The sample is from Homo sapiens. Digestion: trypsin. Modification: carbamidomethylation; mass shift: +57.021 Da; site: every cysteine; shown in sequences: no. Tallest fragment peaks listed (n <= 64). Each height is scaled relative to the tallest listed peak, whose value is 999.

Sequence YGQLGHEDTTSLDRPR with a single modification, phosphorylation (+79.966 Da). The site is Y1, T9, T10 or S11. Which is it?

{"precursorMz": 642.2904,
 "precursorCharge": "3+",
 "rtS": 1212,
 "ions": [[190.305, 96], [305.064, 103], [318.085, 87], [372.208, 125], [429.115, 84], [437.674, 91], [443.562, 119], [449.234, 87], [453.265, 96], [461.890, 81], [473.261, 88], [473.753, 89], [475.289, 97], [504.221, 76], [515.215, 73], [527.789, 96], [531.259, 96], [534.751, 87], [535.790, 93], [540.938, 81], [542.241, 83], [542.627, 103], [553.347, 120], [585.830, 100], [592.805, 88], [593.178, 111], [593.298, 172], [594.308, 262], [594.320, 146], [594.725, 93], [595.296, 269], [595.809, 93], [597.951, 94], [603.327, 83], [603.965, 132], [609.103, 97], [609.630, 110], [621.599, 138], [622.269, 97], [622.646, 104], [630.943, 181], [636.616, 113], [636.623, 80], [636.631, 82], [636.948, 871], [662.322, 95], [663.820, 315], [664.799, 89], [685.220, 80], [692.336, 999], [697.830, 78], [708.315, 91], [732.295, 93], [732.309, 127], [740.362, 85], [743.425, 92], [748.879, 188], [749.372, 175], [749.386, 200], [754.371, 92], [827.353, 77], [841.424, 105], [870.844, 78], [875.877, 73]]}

The location is Y1: Y[Phospho]GQLGHEDTTSLDRPR. The site that agrees with y10++ at 595.296, y11++ at 663.820 and y12++ at 692.336 is Y1 and not T9. The modification must be on Y1, not on T10, to fit y10++ at 595.296, y11++ at 663.820 and y12++ at 692.336. The signal assigned to y10++ at 595.296, y11++ at 663.820 and y12++ at 692.336 is compatible with Y1 and not with S11.

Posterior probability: 0.99
Explained peaks: 692.336 = y12++; 663.820 = y11++; 595.296 = y10++; 749.386 = y13++ isotope; 748.879 = y13++; 372.208 = y6++; 636.616 = parent-NH3+++; 609.630 = parent-H3PO4+++; 841.424 = y15++; 743.425 = y6; 473.261 = y8++; 740.362 = y13-NH3++; 429.115 = b3; 827.353 = b14++; 875.877 = b15++